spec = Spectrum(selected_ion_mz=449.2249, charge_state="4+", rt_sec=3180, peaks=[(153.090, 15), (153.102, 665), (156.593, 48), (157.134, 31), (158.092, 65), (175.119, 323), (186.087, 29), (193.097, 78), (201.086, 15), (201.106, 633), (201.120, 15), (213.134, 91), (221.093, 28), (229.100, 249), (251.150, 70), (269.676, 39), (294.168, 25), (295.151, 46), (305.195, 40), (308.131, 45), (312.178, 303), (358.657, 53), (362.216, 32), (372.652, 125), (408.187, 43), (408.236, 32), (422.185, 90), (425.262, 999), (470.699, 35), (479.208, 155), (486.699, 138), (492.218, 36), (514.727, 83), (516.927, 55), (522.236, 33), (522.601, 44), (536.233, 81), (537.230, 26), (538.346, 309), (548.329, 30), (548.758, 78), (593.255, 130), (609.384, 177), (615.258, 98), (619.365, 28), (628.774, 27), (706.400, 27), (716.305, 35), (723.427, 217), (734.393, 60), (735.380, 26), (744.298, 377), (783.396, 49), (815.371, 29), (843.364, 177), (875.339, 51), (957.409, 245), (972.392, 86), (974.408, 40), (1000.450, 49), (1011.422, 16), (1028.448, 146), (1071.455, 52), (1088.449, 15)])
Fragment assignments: 156.593 (y2²⁺), 158.092 (y1-NH3), 175.119 (y1), 186.087 (int NA), 201.106 (a2), 213.134 (y3²⁺), 229.100 (b2), 251.150 (int LH), 269.676 (y4²⁺), 294.168 (y2-H2O), 295.151 (y2-NH3), 305.195 (y5²⁺), 312.178 (y2), 362.216 (y6²⁺), 408.236 (y3-NH3), 425.262 (y3), 486.699 (b8²⁺), 522.601 (y13³⁺), 536.233 (b9²⁺), 538.346 (y4), 593.255 (b10²⁺), 609.384 (y5), 615.258 (int PMRDD), 628.774 (b11²⁺), 706.400 (y6-NH3), 723.427 (y6), 744.298 (int PMRDDE), 783.396 (y13²⁺), 972.392 (b8), 1071.455 (b9)
Possible identities:
#1 PMPMRDDEVNAILHR | 0.99
Error: -0.4 ppm | Intensity explained: 65% | Bond coverage: 8 of 14 | Source protein: Transcription termination/antitermination protein NusG (nusG, A1B010) | Residues: 95-109 | Precursor neutral mass: 1792.870 Da | Order not fixed by the main ion series: P1-M2, P3-E8

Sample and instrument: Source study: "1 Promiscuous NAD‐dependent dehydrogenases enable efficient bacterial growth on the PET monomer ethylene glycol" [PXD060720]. Taxon: Paracoccus denitrificans SD1. Sample conditions: material: cells. Proteins were proteolysed with trypsin. The mass spectrometer used was Orbitrap Exploris 480, with HCD as the fragmentation method.